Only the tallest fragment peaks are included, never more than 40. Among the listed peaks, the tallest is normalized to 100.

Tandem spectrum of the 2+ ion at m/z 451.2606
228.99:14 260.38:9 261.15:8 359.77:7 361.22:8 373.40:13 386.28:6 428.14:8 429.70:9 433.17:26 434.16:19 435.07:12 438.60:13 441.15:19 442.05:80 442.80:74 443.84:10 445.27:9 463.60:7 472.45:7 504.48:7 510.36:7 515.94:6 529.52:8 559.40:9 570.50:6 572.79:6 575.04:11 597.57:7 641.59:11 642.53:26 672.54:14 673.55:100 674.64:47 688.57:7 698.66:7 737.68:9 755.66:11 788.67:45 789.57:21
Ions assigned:
m/z 260.38: y_2 +LK
m/z 373.40: y_3 +L
m/z 559.40: y_4 +W
m/z 673.55: y_5 +N
m/z 788.67: y_6 +D
m/z 529.52: b_4
m/z 642.53: b_5 +L
m/z 755.66: b_6 +L
m/z 737.68: b_6-H2O
m/z 442.05: precursor-H2O^2+
m/z 674.64: y_5 isotope
m/z 789.57: y_6 isotope
Candidates, best first:
  LDNWLLK: 0.99
Chemical formula: C43H68N10O11
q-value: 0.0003
Measured neutral mass: 900.507 Da

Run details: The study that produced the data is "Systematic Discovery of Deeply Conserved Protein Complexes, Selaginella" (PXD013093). Sample from Selaginella moellendorffii. Recorded for this sample: run type: fraction series; material: green tissue; extract: native protein extract, size exclusion chromatography; fraction: SEC fraction 06. Digestion was done with trypsin. Analysis was carried out on Orbitrap Fusion Lumos. The fragment scans are low resolution (about ±0.5 m/z).